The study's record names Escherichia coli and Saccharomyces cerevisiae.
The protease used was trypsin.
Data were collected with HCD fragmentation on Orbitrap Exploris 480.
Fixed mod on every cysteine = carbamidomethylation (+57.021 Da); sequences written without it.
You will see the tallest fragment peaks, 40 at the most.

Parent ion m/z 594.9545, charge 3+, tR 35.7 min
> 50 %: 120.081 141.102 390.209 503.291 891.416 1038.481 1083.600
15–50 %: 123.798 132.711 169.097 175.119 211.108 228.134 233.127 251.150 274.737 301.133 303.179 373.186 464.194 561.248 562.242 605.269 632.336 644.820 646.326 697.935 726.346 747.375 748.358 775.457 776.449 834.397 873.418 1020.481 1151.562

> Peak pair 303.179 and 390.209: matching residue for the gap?
A residue mass of 87.032, that of serine (S), matches the observed gap of 87.030.

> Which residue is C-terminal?
Arginine, written R.

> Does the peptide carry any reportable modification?
No.

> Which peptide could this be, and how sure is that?
APYYHLFGSDELSQR
Assignment confidence: secure, 99%
Next best: none

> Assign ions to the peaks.
  175.119 y1
  303.179 y2
  390.209 y3
  503.291 y4
  632.336 y5
  747.375 y6
  834.397 y7
  891.416 y8
  1038.481 y9
  1151.562 y10
  644.820 y11 2+
  726.346 y12 2+
  169.097 b2
  373.186 b6 2+
  873.418 y8-H2O
  1020.481 y9-H2O
  141.102 a2
  251.150 int. HL
  464.194 int. YYH
  561.248 int. PYYH
  120.081 imm. F